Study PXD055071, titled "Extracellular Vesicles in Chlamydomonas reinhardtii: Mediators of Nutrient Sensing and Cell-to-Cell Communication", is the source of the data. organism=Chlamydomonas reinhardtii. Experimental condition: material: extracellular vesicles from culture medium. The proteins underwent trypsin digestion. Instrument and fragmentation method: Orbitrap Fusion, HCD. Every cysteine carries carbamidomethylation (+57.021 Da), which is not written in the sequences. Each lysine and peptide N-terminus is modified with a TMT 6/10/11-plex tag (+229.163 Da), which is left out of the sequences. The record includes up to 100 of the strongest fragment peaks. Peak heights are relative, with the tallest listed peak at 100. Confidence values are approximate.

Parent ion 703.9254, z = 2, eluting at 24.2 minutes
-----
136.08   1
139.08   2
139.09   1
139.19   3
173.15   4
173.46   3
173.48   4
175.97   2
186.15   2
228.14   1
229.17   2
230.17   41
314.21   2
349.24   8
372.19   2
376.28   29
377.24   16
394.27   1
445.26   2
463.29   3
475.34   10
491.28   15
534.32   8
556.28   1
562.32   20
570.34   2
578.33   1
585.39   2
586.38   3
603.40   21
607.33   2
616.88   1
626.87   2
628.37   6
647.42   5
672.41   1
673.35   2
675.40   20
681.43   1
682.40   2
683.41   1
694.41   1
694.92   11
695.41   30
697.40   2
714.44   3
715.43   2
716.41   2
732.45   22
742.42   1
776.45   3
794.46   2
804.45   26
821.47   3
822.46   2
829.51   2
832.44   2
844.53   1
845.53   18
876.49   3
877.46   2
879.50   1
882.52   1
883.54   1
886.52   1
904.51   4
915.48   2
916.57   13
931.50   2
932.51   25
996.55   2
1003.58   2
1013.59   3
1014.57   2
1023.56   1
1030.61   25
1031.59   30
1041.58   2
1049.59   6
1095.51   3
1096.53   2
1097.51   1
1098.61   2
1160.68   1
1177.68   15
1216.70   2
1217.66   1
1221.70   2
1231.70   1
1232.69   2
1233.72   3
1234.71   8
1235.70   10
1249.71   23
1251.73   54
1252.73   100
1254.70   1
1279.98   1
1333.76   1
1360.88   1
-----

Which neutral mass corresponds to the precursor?
That works out to 1405.836 Da: (m/z − 1.00728) × 2.

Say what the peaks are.
int(QV) (228.14) | intact tag (230.17) | a1 (349.24) | y1 (376.28) | b1 (377.24) | a2 (463.29) | y2 (475.34) | b2 (491.28) | a3 (534.32) | b3 (562.32) | y3-NH3 (586.38) | y3 (603.40) | b4 (675.40) | p-H2O 2+ (694.92) | p-NH3 2+ (695.41) | y4-H2O (714.44) | y4 (732.45) | a5 (776.45) | b5 (804.45) | y5 (845.53) | a6 (904.51) | b6-NH3 (915.48) | y6 (916.57) | b6 (932.51) | y7-NH3 (1013.59) | y7 (1030.61)

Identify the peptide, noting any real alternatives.
FNALEQVK
Match confidence: 0.99